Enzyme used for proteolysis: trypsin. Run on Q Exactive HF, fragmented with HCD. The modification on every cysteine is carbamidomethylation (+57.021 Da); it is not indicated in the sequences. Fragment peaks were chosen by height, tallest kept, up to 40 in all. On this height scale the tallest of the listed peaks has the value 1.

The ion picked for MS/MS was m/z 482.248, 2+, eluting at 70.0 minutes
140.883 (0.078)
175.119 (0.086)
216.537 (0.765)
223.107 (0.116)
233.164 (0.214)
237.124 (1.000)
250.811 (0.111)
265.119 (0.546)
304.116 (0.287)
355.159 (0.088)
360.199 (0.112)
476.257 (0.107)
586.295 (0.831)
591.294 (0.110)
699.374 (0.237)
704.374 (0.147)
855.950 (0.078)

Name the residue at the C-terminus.
The residue is arginine (R).

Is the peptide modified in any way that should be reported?
Negative.

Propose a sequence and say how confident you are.
TYIPEGQR (secure, 98%)

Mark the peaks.
175.119 y1 | 237.124 a2 | 265.119 b2 | 360.199 y3 | 586.295 y5 | 699.374 y6

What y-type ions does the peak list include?
y1, y3, y5 and y6.

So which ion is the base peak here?
The ion observed at m/z 237.124 is a2. It represents the first 2 residues (TY), charge 1+, minus CO.

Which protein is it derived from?
Somatotropin (GH1, P01246), residues 61 to 68; the same sequence is also encoded elsewhere (other genes: 5).